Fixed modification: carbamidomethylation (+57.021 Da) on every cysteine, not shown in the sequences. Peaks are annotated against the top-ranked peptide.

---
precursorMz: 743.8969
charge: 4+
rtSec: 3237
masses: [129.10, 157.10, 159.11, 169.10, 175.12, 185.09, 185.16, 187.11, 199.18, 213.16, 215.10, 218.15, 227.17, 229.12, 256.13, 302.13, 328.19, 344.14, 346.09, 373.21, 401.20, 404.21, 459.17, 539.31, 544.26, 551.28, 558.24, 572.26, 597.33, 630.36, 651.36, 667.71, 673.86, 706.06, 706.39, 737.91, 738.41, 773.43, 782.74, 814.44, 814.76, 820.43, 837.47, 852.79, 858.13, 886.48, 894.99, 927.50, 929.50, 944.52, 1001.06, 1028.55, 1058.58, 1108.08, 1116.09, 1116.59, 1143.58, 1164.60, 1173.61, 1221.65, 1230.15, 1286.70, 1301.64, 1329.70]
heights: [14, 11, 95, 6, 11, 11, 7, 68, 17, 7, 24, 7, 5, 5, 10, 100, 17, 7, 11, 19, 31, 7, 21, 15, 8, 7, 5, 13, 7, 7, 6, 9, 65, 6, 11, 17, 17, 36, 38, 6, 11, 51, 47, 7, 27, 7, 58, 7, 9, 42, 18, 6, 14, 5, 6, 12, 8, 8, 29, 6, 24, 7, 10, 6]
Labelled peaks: 302.13 = b(3) | 159.11 = a(2) | 187.11 = b(2) | 673.86 = y(12)++ | 894.99 = y(16)++ | 820.43 = y(22)+++ | 837.47 = y(15)++ | 944.52 = y(17)++ | 782.74 = y(21)+++ | 773.43 = y(14)++ | 401.20 = b(4) | 1173.61 = y(21)++ | 858.13 = y(23)+++ | 215.10 = int(VD) | 1230.15 = y(22)++ | 459.17 = int(LDDD) | 373.21 = a(4) | 1001.06 = y(18)++ | 328.19 = int(DVI) | 738.41 = y(13)++ iso1 | 737.91 = y(13)++ | 199.18 = int(IL-CO) | 539.31 = y(9)++ | 1058.58 = y(19)++ | 129.10 = int(VG-CO) | 1116.59 = y(20)++ iso1 | 346.09 = int(DDD) | 175.12 = y(1) | 706.39 = y(19)+++ iso1 | 157.10 = int(VG) | 667.71 = y(18)+++ | 929.50 = y(25)+++ | 1164.60 = y(21)-H2O++ | 1286.70 = y(23)++ | 213.16 = int(VI) | 344.14 = int(LDD) | 185.16 = int(VI-CO) | 886.48 = y(16)-NH3++ | 1116.09 = y(20)++ | 169.10 = b(2)-H2O | 706.06 = y(19)+++ | 1329.70 = y(12)-NH3 | 227.17 = int(IL) | 229.12 = int(LD)
Matches:
  SVDVILDDDLVDKAKPGDRVQVVGTYR (confidence 99%)
PTMs: none
Precursor mass error: -1.0 ppm
Share of listed intensity explained: 87%
Order not fixed by the main ion series: S1-V2, P16-D18, R19-Y26

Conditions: Material from Homo sapiens was analysed. Recorded for this sample: clinical group: histologically normal; time: fetal; material: ovary; extract: basic reversed-phase peptide fractionation; method: basic reversed-phase fractionation, LTQ Orbitrap Elite; fraction: 07. Proteolysis: trypsin. Dissociation method: HCD.